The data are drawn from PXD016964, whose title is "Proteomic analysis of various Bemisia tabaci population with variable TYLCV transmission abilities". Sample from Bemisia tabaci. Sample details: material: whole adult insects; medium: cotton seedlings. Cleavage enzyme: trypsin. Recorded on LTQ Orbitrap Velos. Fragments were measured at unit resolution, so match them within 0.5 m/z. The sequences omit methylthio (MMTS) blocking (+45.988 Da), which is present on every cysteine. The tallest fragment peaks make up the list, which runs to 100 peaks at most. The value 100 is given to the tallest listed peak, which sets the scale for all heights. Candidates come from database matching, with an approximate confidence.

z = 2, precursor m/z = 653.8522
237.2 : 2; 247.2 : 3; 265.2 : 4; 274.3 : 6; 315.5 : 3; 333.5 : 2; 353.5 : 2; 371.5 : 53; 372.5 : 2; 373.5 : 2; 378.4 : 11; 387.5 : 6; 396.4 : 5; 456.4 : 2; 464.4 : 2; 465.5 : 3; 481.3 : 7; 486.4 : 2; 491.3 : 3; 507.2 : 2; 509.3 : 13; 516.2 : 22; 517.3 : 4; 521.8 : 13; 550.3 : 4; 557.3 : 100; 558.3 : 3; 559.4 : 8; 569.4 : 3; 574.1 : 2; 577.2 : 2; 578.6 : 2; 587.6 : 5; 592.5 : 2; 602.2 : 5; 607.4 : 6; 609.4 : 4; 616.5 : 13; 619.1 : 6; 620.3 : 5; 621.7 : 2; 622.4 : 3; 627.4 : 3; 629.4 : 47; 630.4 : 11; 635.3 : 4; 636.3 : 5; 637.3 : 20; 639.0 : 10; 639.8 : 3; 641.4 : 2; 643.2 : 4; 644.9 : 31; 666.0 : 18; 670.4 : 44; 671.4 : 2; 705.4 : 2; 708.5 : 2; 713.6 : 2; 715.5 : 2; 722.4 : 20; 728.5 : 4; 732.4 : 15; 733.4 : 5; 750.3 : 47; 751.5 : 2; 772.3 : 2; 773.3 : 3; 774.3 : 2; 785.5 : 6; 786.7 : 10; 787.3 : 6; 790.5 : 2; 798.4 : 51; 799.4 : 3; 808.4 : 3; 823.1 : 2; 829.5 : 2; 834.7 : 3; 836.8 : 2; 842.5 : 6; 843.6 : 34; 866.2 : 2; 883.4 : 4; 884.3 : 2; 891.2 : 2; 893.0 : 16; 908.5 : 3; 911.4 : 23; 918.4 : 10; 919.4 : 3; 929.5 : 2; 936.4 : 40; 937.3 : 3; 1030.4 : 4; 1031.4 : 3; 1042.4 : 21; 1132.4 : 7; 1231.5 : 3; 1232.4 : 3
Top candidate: YTMLQIWPVR (confidence 99%)
Mods: none; Elemental formula: C62H95N15O14S; Calculated monoisotopic mass: 1305.6904 Da; Precursor error: -0.4 ppm; Protein's organism: Bemisia tabaci; Observed mass: 1305.690 Da
Ion assignments: y4 at 557.3 | y6 at 798.4 | b6 at 750.3 | y5 at 670.4 | b7 at 936.4 | p-H2O^2 at 644.9 | y7 at 911.4 | y8 at 1042.4 | a6 at 722.4 | b5 at 637.3 | b6-H2O at 732.4 | b4 at 509.3 | y8^2 at 521.8 | b7-H2O at 918.4 | a4 at 481.3 | b2 at 265.2 | y4 isotope at 558.3 | b4-H2O at 491.3 | b7 isotope at 937.3 | y6 isotope at 799.4 | y5 isotope at 671.4 | b6 isotope at 751.5 | a2 at 237.2